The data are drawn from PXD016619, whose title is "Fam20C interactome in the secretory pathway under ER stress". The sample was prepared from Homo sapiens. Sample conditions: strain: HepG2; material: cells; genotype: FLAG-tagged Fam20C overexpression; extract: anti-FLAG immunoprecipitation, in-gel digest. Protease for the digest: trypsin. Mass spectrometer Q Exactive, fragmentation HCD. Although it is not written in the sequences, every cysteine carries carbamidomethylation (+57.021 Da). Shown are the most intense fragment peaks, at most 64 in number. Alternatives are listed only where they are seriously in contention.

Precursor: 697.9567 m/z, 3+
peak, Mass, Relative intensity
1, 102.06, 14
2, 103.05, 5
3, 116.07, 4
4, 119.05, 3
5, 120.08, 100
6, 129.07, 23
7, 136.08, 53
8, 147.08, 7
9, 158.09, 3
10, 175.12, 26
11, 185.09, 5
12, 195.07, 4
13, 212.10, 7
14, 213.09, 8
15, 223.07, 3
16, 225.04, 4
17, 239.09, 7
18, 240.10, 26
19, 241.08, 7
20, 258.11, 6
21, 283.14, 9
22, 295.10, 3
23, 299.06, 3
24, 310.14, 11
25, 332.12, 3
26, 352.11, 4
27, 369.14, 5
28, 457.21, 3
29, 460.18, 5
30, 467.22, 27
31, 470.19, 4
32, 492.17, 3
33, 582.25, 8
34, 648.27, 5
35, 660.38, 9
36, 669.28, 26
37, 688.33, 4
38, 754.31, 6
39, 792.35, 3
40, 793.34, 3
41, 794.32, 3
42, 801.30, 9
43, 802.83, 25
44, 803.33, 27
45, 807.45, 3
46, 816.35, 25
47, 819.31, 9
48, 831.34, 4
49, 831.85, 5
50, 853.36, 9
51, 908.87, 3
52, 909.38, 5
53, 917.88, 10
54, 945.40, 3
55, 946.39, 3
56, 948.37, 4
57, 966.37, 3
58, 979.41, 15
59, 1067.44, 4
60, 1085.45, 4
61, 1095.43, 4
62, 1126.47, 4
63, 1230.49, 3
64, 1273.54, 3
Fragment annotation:
y1 +R: 175.12
y3 +YE: 467.22
y4 +D: 582.25
y5 +S: 669.28
y6 +F: 816.35
y7 +Y: 979.41
y8 +F: 1126.47
y9 +F: 1273.54
y11++ +PD[Cation:Na]: 754.31
y12++ +P: 802.83
y13++ +T: 853.36
y14++ +E: 917.88
b2 +EQ: 258.11
b7: 819.31
b8 +F: 966.37
y1-NH3: 158.09
y12-NH3++: 794.32
y14-H2O++: 908.87
b2-H2O: 240.10
b2-NH3: 241.08
b3-H2O: 369.14
b4-H2O: 470.19
b7-H2O: 801.30
b8-H2O: 948.37
b9-H2O: 1095.43
a1: 102.06
int. PPD[Cation:Na]: 332.12
imm. F: 120.08
imm. Y: 136.08
y12++ iso1: 803.33
y14-H2O++ iso1: 909.38
Top candidate: EQETPPDFFYFSDYER with a sodium ion in place of a proton (+21.982 Da) (unlocalised)
How sure: 90%
From protein: Extracellular serine/threonine protein kinase FAM20C (FAM20C, Q8IXL6)
Organism: Homo sapiens